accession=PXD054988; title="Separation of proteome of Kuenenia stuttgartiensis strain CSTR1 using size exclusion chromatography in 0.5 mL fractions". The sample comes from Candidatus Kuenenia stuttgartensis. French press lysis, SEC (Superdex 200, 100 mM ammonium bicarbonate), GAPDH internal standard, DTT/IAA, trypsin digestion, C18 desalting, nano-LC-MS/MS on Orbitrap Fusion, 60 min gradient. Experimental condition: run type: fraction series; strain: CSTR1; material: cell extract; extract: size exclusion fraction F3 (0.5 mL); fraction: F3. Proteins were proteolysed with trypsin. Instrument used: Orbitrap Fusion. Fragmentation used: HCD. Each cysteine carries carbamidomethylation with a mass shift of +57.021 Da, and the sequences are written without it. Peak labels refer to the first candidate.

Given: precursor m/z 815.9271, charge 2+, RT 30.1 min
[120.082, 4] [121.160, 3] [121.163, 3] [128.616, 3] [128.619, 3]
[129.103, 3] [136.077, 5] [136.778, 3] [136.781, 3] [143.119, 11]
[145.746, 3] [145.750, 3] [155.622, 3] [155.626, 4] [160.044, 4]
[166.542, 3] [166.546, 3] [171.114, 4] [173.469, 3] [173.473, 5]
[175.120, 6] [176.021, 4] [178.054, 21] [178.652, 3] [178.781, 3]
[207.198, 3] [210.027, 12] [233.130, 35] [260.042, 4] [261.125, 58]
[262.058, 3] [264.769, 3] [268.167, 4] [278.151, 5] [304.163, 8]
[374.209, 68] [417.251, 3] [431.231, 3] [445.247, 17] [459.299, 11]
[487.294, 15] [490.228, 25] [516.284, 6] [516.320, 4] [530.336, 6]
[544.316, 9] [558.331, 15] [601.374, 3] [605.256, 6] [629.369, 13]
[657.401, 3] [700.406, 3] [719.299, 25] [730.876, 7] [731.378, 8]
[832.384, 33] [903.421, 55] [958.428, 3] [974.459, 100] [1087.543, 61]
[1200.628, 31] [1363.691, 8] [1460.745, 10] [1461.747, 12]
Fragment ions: 175.120 y1; 304.163 y2; 490.228 y4; 605.256 y5; 719.299 y6; 832.384 y7; 903.421 y8; 974.459 y9; 1087.543 y10; 1200.628 y11; 1363.691 y12; 1460.745 y13; 730.876 y13++; 171.114 b2; 268.167 b3; 431.231 b4; 544.316 b5; 657.401 b6; 143.119 a2; 516.320 a5; 233.130 internal-PY-CO; 261.125 internal-PY; 374.209 internal-PYL; 487.294 internal-PYLI; 558.331 internal-PYLIA; 629.369 internal-PYLIAA; 136.077 imm(Y); 731.378 y13++ 13C; 1461.747 y13 13C
Proposed sequence: AVPYLIAALNDGEER (prob. 99%)
Formula: C72H115N19O24
Calculated mass: 1629.8362 Da
Intensity explained: 79%
Cleavages seen: 12 of 14
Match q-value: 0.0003
Observed mass: 1629.840 Da